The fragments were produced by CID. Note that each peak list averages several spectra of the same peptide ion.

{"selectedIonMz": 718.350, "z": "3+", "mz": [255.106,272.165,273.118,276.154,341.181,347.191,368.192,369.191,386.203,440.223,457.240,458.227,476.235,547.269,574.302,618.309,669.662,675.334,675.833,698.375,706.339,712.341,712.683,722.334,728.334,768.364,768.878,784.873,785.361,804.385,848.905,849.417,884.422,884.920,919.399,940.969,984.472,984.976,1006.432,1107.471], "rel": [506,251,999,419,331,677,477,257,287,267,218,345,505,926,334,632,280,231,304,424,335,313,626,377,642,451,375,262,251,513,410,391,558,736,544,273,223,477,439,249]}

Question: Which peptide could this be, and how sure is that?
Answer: ANSLAQLGKYTSDGEAAEAKE, probability 99%

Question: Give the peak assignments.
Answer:
b3-H2O	255.106
internal SLA	272.165
b3	273.118
y2	276.154
y3	347.191
b4-H2O	368.192
b4-H2O iso1	369.191
b4	386.203
b5	457.240
y4-H2O	458.227
y4	476.235
y5	547.269
b11++	574.302
y6	618.309
b13++	675.334
b13++ iso1	675.833
b7	698.375
precursor-H2O+++	712.341
precursor-NH3+++	712.683
y14++	728.334
b15++	768.364
b15++ iso1	768.878
y15++	784.873
y15++ iso1	785.361
y8	804.385
y16++	848.905
y16++ iso1	849.417
y17++	884.422
y17++ iso1	884.920
y9	919.399
y18++	940.969
y19++	984.472
y19++ iso1	984.976
y10	1006.432
y11	1107.471

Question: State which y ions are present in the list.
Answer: y2, y3, y4, y5, y6, y8, y9, y10, y11, y14, y15, y16, y17, y18 and y19.